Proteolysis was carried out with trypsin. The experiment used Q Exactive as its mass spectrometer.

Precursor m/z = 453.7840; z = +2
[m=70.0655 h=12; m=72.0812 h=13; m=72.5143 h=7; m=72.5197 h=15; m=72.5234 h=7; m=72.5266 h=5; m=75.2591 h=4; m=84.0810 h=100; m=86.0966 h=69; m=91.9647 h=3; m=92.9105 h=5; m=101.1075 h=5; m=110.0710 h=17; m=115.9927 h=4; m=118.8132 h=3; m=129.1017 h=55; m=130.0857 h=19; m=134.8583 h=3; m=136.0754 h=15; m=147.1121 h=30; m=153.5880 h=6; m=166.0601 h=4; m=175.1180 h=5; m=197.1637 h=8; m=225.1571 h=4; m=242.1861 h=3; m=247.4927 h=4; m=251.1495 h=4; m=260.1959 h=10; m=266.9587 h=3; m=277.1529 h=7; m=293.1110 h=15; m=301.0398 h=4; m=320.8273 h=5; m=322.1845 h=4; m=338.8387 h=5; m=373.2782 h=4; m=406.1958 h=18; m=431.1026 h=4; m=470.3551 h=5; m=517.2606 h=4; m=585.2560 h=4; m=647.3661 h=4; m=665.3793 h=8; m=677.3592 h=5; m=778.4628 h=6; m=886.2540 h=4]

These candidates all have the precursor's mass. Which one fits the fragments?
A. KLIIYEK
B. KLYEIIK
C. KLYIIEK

The answer is B, KLYEIIK. Ion matches (b and y): 4 for A, 7 for B and 4 for C.

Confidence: high
Interpreted peaks: y1 147.1121, y2 260.1959, y3 373.2782, y5 665.3793, y6 778.4628, b2 242.1861, b5 647.3661, y1-H2O 129.1017, y1-NH3 130.0857, b2-NH3 225.1571, b4-NH3 517.2606, a1 101.1075, LYE internal 406.1958, immonium K-NH3 84.0810, immonium L/I 86.0966, immonium Y 136.0754